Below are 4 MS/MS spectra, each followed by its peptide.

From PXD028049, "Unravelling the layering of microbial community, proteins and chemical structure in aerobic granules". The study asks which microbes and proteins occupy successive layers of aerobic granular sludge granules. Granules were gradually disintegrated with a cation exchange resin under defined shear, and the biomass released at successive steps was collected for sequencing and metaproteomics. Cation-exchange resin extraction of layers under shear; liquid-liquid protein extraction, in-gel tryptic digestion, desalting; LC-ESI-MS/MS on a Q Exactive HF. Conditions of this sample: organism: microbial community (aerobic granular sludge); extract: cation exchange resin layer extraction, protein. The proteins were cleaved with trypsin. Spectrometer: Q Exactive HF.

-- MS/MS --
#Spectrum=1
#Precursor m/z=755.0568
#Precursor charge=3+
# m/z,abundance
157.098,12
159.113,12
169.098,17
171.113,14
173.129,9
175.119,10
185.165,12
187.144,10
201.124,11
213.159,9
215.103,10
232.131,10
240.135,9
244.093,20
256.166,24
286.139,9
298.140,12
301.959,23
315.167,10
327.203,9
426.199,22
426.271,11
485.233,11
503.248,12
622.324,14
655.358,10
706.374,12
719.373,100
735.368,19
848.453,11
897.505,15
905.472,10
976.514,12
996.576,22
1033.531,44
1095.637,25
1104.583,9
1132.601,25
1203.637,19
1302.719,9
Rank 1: KVSISTTMGAGVAVDQAGLSASVN
Estimated confidence: fairly confident, 90%
Next best: -
Chemical formula: C94H163N27O35S
Precursor neutral mass: 2262.149 Da
Identified fragments:
215.10 y2-NH3
232.13 y2
286.14 int(AVD)
327.20 int(GVAV)
848.45 b8
905.47 b9
976.51 b10
1033.53 b11
1132.60 b12
1203.64 b13
1302.72 b14

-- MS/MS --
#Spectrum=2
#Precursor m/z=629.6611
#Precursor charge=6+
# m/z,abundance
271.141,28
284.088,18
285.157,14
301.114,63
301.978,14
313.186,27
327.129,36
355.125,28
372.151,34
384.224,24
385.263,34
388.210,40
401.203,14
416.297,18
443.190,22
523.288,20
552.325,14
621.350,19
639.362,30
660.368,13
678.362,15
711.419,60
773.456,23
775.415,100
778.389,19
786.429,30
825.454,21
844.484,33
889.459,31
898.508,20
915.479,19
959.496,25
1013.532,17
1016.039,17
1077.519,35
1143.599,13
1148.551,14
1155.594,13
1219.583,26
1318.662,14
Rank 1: ANDAAGDGTTTATVLAQAIITEGLKAVAAGMNPM[Oxidation]DLKR
Estimated confidence: fairly confident, 90%
Next best: -
Chemical formula: C158H270N46O56S2
Precursor neutral mass: 3771.923 Da
Identified fragments:
271.14 int(AQA)
284.09 b3-NH3
301.11 b3
313.19 int(LAQ)
355.13 b4-NH3
372.15 b4
384.22 int(LAQA)
388.21 y6++
401.20 int(ITEG)
416.30 y3
443.19 b5
678.36 y5
711.42 y6-CH4SO
775.42 y6
825.45 y7-CH4SO
889.46 y7
959.50 y18++
1016.04 y19++
1077.52 y9
1148.55 y10
1155.59 y11-CH4SO
1219.58 y11
1318.66 y12

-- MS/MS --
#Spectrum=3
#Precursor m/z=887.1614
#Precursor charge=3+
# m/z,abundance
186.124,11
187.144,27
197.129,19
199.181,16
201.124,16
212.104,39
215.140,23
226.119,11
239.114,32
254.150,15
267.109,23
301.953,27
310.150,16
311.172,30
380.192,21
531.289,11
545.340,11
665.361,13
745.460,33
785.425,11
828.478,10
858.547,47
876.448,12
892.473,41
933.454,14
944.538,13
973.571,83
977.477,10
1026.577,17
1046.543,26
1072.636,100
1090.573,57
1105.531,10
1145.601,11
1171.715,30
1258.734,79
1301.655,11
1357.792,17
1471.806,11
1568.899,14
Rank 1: LTGM[Oxidation]AFRVPTPNVSVVDLTVRLEK at M+1
Estimated confidence: fairly confident, 90%
Next best: -
Chemical formula: C118H200N32O35S
Precursor neutral mass: 2658.462 Da (M+1 peak)
Identified fragments:
187.14 a2
197.13 b2-H2O
201.12 int(TV)
212.10 int(PN)
215.14 b2
254.15 b3-H2O
311.17 int(PNV)
545.34 y4
745.46 y6
828.48 b8-CH4SO
858.55 y7
892.47 b8
973.57 y8
1026.58 b10-CH4SO
1072.64 y9
1090.57 b10
1171.72 y10
1258.73 y11
1301.66 b12
1357.79 y12
1568.90 y14

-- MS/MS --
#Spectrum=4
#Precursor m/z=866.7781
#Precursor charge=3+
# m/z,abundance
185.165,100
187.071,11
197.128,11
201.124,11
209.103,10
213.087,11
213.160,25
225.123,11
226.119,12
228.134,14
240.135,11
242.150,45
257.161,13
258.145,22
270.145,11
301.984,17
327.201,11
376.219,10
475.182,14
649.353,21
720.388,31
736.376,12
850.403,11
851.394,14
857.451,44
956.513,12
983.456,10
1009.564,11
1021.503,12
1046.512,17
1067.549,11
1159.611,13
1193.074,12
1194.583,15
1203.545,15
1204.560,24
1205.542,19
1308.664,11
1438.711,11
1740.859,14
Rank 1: VLHDEFGIVEGLMTTVHATTATQK
Estimated confidence: fairly confident, 90%
Next best: -
Chemical formula: C114H184N30O37S
Precursor neutral mass: 2597.312 Da
Identified fragments:
185.17 a2
213.16 b2
257.16 y2-H2O
258.15 y2-NH3
376.22 y3
649.35 y6
720.39 y7
857.45 y8
956.51 y9
1067.55 y20++